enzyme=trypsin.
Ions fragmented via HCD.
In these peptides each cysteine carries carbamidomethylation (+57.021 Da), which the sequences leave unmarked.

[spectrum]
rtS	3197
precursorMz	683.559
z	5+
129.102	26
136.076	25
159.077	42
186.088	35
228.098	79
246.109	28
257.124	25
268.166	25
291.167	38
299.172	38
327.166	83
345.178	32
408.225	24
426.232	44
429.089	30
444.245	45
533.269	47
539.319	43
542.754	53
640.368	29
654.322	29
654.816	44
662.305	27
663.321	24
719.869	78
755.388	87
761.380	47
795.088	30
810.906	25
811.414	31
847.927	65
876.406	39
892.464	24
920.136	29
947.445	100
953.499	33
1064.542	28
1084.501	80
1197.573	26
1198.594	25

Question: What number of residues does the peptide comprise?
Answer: Peptide length = 33 residues.

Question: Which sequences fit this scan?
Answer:
1. TGSVVLTASTDLRGYVVGQALQLHADVENQSGK: firm

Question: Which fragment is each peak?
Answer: y3 291.167, y5 533.269, y6 662.305, y7 761.380, y8 876.406, y9 947.445, y10 1084.501, y10^2+ 542.754, y12^2+ 663.321, y13^2+ 719.869, y14^2+ 755.388, y16^2+ 847.927, b2 159.077, b3 246.109, b4 345.178, b5 444.245, y1-H2O 129.102, y12-H2O^2+ 654.322, y12-NH3^2+ 654.816, y15-NH3^2+ 810.906, b3-H2O 228.098, b4-H2O 327.166, b5-H2O 426.232, b6-H2O 539.319, b7-H2O 640.368, int GQ 186.088, int GQA 257.124, Imm-Y 136.076, y15-NH3^2+ isotope 811.414

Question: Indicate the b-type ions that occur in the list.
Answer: b2, b3, b4 and b5.

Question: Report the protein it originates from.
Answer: Arrestin domain-containing protein 1 (ARRDC1, Q8N5I2), residues 163 to 195.

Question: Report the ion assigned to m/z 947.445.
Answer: Assignment for m/z 947.445: y9, i.e. the last 9 residues (ADVENQSGK), charge 1+.

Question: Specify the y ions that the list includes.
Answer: y3, y5, y6, y7, y8, y9, y10, y12, y13, y14 and y16.